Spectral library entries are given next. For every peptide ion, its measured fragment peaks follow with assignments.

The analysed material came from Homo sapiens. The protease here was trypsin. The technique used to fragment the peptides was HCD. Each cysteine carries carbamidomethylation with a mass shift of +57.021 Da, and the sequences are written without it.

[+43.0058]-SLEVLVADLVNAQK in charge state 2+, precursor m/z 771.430
101.072 2 imm(Q)
102.055 2 imm(E)
120.081 2
129.102 3 y1-18
130.086 3 y1-17
147.113 5 y1
173.128 3
175.119 2
184.073 2
185.165 3 int VL-28
201.124 9 int EV-28
213.160 4 int VL
226.119 30 b2-18
229.118 4 int EV
243.134 12 int LE
244.129 19 b2
257.161 3 y2-18
258.145 5 y2-17
275.171 6 y2
286.140 2 int VAD
297.119 2
300.155 2 int ADL
314.146 3 int NAQ
330.166 14
342.202 7 int LEV
345.177 4 a3
346.209 10 y3
373.172 100 b3
399.224 6 int LVAD
404.164 2
426.198 2
429.234 5
443.224 6 y4-17
444.248 3 a4
460.251 28 y4
472.240 77 b4
498.292 3
512.310 2
513.268 3
539.330 2
559.320 11 y5
584.304 4
585.324 32 b5
611.375 2
664.274 2
671.305 5
672.403 10 y6
673.324 5
678.394 2
683.372 2
684.392 12 b6
755.430 3 b7
787.431 21 y7
796.457 2
841.442 3 y8-17
848.498 4
858.468 47 y8
940.511 2 y9-17
957.536 39 y9
1053.599 2 y10-17
1070.620 33 y10
1147.575 5
1169.689 10 y11
1298.730 2 y12
Probability correct: 99%